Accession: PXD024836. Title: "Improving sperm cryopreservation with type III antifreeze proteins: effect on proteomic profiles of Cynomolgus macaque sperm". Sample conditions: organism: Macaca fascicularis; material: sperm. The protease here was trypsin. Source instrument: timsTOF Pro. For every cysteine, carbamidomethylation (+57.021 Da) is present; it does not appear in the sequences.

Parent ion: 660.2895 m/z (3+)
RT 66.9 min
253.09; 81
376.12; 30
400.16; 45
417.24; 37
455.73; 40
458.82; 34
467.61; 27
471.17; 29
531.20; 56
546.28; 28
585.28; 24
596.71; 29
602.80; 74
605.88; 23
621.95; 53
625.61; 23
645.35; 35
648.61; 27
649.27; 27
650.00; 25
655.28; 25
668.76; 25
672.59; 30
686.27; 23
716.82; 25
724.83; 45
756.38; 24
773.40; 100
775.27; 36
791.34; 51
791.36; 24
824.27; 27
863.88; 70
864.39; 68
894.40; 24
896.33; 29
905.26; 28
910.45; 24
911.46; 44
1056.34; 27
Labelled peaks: {"773.40": "y6", "253.09": "b2", "602.80": "y9^2", "863.88": "y13^2", "531.20": "b4", "621.95": "y14^3", "724.83": "y11^2", "400.16": "b3", "455.73": "y7^2", "417.24": "y3", "775.27": "b6", "645.35": "y5", "376.12": "internal MED", "546.28": "y4", "756.38": "y6-NH3", "910.45": "y7"}
Proposed sequence: DHFMEDFFHQVEEIR (99%)
Precursor error: -10.7 ppm | Explained intensity: 52% | Cleavages seen: 10 of 14 | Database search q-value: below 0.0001 | Measured neutral mass: 1977.847 Da | Order not shown by the fragments: E5-D6, E13-R15